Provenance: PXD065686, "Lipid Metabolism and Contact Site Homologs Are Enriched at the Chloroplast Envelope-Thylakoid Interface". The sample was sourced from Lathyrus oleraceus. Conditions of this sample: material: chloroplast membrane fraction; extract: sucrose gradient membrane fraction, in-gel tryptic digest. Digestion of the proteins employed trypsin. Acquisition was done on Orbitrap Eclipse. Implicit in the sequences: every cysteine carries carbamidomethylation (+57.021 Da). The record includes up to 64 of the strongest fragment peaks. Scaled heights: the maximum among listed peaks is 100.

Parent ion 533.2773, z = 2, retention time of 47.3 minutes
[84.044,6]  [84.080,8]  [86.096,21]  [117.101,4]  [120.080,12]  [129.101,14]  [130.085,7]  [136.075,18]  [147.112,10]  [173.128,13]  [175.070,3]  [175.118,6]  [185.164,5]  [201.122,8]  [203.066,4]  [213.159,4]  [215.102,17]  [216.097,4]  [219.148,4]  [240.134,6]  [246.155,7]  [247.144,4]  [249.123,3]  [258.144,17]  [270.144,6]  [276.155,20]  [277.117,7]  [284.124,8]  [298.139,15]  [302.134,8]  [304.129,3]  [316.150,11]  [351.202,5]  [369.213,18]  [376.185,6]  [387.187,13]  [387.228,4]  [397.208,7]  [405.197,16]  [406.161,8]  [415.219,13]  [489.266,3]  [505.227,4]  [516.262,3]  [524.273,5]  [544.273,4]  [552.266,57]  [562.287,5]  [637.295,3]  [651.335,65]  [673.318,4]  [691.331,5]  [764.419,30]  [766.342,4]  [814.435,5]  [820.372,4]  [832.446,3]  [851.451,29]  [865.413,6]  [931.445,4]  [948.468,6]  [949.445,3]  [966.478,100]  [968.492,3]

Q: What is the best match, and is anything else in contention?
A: VN[Deamidated]SIVFEEK [near certain, 99%]

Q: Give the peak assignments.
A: 147.112 y1; 276.155 y2; 405.197 y3; 552.266 y4; 651.335 y5; 764.419 y6; 851.451 y7; 966.478 y8; 215.102 b2; 302.134 b3; 415.219 b4; 129.101 y1-H2O; 130.085 y1-NH3; 258.144 y2-H2O; 387.187 y3-H2O; 948.468 y8-H2O; 949.445 y8-NH3; 284.124 b3-H2O; 397.208 b4-H2O; 524.273 parent-H2O 2+; 173.128 internal-SI-CO; 175.070 internal-N[Deamidated]S-CO; 185.164 internal-IV-CO; 201.122 internal-SI; 203.066 internal-N[Deamidated]S; 213.159 internal-IV; 219.148 internal-VF-CO; 247.144 internal-VF; 249.123 internal-FE-CO; 277.117 internal-FE; 298.139 internal-N[Deamidated]SI-H2O; 316.150 internal-N[Deamidated]SI; 376.185 internal-VFE; 406.161 internal-FEE; 505.227 internal-VFEE; 84.044 imm. E-H2O; 84.080 imm. K-NH3; 86.096 imm. L/I; 120.080 imm. F

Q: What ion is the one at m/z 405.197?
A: The identity of the m/z 405.197 peak is y3: the last 3 residues (EEK), charge 1+.

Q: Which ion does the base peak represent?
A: m/z: 966.478 | Ion: y8 | Description: the last 8 residues (NSIVFEEK), charge 1+

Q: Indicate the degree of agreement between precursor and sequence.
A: Against the calculated m/z of 533.2768, the error is +1.0 ppm.

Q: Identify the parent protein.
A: K(+) efflux antiporter 2 (KIW84_045189, A0A9D4XHX9, Pisum sativum), residues 142 to 150.